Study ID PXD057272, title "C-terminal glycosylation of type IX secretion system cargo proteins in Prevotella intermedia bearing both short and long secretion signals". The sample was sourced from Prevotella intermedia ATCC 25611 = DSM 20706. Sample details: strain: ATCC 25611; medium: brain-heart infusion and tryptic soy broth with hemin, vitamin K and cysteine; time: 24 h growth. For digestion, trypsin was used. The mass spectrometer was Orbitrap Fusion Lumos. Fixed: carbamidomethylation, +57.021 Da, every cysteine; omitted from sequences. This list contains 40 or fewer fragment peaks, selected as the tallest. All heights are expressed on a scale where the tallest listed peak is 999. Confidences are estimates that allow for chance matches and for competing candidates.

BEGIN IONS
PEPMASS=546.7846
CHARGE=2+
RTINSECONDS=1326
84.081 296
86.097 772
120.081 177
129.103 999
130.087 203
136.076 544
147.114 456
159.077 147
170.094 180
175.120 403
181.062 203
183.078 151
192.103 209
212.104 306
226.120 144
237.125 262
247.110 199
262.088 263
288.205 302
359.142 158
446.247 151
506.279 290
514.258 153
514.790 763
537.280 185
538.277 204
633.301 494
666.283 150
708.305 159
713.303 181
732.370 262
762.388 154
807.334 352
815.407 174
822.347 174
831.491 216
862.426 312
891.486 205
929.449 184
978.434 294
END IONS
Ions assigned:
* 147.114 = y(1)
* 831.491 = y(7)
* 262.088 = b(2)
* 129.103 = y(1)-H2O
* 130.087 = y(1)-NH3
* 538.277 = p-NH3²⁺
* 84.081 = immonium K-NH3
* 86.097 = immonium L/I
* 120.081 = immonium F
ID: NM[Oxidation]IRPFGNK [high]
Elemental formula: C47H77N15O13S
Calculated mass: 1091.5546 Da
Mass error: +0.0 ppm
Bond coverage: 2 of 8
Measured neutral mass: 1091.555 Da
Order not shown by the fragments: N1-M2, I3-N8